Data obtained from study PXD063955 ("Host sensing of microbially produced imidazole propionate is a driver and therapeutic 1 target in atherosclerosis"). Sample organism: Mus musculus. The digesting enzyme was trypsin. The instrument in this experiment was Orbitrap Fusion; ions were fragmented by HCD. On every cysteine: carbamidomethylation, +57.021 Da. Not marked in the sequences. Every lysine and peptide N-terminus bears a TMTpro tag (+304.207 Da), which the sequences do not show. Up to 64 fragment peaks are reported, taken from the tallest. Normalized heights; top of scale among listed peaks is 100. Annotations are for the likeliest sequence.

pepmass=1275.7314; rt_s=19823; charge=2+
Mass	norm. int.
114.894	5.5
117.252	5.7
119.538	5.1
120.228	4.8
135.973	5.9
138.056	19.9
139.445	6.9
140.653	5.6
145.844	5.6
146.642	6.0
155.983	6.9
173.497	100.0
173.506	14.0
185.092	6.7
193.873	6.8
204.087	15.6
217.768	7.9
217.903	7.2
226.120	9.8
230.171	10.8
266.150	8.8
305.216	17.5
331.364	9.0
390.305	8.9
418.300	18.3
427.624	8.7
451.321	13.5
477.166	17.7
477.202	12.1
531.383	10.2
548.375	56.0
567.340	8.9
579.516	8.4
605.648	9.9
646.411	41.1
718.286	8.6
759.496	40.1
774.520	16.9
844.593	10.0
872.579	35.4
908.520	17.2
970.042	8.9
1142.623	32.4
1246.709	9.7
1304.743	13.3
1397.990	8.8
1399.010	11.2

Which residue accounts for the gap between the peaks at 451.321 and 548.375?
The peaks are 97.054 apart, matching proline (P) with residue mass 97.053.

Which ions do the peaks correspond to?
451.321 = y1 +K | 548.375 = y2 +P | 908.520 = y5 +SCL | 1246.709 = y8 +PQI | 418.300 = b1 +I | 531.383 = b2 +I | 646.411 = b3 +D | 759.496 = b4 +L | 872.579 = b5 +I | 1304.743 = b9 | 390.305 = a1 | 305.216 = intact tag

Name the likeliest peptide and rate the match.
IIDLIPDGYPQISCLPK
ID confidence: near certain